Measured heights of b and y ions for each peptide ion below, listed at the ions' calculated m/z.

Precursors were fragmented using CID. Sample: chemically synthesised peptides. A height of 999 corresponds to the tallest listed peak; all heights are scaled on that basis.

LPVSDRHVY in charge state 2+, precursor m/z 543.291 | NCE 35
182.081   270 y1
211.144   30 b2
281.150   70 y2
310.213   60 b3
345.172   20 y5++
388.688   40 y6++
397.245   40 b4
403.219   150 b7++
418.208   10 y3
438.222   579 y7++
452.754   999 b8++
486.749   739 y8++
512.271   130 b5
574.310   110 y4
668.373   30 b6
689.337   50 y5
776.369   200 y6
805.432   190 b7
875.437   150 y7
904.500   270 b8
972.490   40 y8

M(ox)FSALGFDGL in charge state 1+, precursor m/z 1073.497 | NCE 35
382.143   40 b3
451.219   30 y4
453.180   40 b4
508.240   60 y5
566.264   360 b5
621.324   490 y6
623.286   180 b6
692.361   260 y7
770.354   669 b7
779.393   270 y8
885.381   999 b8
926.462   20 y9
942.403   300 b9

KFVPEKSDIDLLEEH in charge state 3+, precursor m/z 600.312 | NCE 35
276.171   30 b2
285.119   50 y2
375.239   170 b3
408.734   20 b7++
414.162   60 y3
466.248   90 b8++
522.790   20 b9++
527.246   140 y4
580.303   100 b10++
636.845   40 b11++
640.330   140 y5
693.387   30 b12++
712.849   999 y12++
729.429   50 b6
755.357   170 y6
757.909   90 b13++
762.383   430 y13++
822.430   90 b14++
835.917   879 y14++
868.441   80 y7
931.488   10 b8
983.468   30 y8
1044.572   10 b9
1070.500   60 y9
1424.690   10 y12